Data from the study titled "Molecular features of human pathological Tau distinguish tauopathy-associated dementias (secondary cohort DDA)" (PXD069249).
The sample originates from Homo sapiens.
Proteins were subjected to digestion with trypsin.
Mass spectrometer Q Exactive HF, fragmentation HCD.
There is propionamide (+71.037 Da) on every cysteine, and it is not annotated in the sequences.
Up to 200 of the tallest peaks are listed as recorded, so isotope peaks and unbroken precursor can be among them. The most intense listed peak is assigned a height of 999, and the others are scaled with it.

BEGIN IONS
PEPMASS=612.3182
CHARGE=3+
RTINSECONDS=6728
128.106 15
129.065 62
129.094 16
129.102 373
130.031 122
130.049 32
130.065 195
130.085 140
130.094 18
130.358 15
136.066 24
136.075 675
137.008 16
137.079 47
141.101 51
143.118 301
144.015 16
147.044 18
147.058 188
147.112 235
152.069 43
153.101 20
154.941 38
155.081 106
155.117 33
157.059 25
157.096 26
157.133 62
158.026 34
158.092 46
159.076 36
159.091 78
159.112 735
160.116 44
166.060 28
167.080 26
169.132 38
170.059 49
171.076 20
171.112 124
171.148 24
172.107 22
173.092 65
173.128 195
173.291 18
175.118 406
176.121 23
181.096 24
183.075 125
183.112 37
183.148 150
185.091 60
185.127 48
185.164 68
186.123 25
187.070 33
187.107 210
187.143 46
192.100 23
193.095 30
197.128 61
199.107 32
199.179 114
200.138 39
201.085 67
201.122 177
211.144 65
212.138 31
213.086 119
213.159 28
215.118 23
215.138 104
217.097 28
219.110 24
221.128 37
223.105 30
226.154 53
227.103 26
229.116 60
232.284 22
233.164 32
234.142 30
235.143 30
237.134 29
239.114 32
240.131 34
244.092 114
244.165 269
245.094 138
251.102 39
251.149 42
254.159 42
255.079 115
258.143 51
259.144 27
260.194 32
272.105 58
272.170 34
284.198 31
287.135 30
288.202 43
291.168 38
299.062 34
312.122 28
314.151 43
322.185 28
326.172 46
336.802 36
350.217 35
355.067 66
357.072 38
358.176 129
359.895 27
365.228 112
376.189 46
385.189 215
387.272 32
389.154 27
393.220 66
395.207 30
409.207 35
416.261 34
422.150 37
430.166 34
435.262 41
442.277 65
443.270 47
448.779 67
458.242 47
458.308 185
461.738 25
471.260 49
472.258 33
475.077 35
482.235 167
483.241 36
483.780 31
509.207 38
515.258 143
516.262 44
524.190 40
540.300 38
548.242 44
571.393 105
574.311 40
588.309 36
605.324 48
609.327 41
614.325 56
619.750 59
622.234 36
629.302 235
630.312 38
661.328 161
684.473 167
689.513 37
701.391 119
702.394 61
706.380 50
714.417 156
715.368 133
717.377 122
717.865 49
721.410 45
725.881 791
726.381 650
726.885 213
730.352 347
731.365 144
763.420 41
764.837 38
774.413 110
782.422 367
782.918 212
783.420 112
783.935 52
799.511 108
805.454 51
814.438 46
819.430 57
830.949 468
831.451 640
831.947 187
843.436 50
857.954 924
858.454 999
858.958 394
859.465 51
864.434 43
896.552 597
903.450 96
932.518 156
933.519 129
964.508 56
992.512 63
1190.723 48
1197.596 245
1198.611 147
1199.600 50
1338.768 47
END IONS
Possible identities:
#1 CPLPRPWALTFSYGR | 99%
Modifications: only the fixed ones
Mass error: -1.1 ppm
Intensity explained: 30%
Bonds covered: 8 of 14
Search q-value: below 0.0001
Order not fixed by the main ion series: P4-R5, P6-A8, F11-G14
Peak assignments:
175.118	y1 +R
629.302	y5
730.352	y6 +T
843.436	y7 +L
1197.596	y10 +PWA
725.881	y12++ +PR
782.422	y13++ +L
830.949	y14++ +P
272.105	b2 +CP
385.189	b3 +L
992.512	b8
158.092	y1-NH3
147.058	a1
472.258	WALT internal
721.410	PRPWAL internal
136.075	imm. Y
159.091	imm. W
137.079	imm. Y M+1
176.121	y1 M+1
726.381	y12++ M+1
726.885	y12++ M+2
782.918	y13++ M+1
783.420	y13++ M+2
831.451	y14++ M+1
831.947	y14++ M+2